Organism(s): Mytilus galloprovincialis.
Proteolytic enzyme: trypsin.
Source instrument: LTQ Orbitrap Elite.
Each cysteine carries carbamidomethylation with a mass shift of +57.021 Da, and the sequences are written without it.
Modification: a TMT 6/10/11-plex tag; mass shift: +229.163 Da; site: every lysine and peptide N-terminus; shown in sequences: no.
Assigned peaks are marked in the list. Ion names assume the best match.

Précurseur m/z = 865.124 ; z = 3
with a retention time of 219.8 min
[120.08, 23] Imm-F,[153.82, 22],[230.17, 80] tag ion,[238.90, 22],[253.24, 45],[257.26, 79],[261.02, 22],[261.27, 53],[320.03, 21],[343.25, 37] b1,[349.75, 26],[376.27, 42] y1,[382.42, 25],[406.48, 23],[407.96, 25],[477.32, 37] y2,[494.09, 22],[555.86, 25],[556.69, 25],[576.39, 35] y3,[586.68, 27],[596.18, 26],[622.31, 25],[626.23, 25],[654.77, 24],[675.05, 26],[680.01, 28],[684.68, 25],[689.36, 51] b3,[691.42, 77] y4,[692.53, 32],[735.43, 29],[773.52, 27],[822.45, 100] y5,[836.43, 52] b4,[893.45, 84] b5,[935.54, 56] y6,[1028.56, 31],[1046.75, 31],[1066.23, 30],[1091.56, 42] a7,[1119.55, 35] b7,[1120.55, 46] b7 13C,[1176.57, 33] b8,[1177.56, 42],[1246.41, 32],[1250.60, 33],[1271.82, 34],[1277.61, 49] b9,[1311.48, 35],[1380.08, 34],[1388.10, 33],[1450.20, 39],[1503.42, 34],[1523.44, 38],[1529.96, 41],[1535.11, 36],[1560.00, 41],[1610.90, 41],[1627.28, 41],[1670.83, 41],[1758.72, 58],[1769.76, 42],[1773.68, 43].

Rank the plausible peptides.
IWCFGPEGTGPNLLMDVTK [99%]